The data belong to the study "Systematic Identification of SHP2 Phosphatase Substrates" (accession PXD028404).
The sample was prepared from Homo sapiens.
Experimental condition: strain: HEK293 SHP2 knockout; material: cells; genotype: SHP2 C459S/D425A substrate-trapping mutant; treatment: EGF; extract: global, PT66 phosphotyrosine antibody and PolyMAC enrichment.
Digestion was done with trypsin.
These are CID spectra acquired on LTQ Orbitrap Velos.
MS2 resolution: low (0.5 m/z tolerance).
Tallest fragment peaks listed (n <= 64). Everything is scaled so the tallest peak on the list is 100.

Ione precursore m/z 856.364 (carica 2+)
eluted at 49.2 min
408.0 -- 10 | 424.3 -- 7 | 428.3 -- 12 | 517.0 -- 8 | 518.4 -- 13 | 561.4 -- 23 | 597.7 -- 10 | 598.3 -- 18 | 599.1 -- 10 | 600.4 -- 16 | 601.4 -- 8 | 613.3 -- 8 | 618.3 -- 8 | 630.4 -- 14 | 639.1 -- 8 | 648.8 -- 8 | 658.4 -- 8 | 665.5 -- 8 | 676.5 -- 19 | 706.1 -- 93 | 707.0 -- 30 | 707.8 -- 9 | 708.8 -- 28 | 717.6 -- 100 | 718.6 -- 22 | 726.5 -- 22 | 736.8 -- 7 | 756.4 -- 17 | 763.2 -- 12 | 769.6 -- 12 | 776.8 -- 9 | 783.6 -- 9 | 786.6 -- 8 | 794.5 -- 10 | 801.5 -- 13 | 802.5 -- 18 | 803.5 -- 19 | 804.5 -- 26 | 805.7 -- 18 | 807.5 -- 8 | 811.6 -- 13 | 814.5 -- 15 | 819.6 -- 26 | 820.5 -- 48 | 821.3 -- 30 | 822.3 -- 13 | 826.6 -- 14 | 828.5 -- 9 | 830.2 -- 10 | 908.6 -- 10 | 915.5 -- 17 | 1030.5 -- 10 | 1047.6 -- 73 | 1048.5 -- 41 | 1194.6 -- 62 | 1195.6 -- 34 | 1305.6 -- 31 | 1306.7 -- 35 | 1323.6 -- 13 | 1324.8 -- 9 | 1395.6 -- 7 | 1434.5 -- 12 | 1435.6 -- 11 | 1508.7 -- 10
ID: FLQEFY[Phospho]QDDELGK (almost certain)
Matched intensity: 38%
Source protein: DNA replication licensing factor MCM7 (MCM7, P33993)
Protein positions: 16-28
Species: Homo sapiens
Measured neutral mass: 1710.713 Da
Matched peaks: 717.6 -> y11-H2O 2+; 1047.6 -> y8; 1194.6 -> y9; 1048.5 -> y8 isotope; 1195.6 -> y9 isotope; 804.5 -> y7; 561.4 -> y5; 726.5 -> y11 2+; 676.5 -> y6; 518.4 -> b4; 1323.6 -> y10; 908.6 -> b6; 1508.7 -> b11; 1030.5 -> y8-NH3; 658.4 -> y6-H2O; 665.5 -> b5; 1395.6 -> b10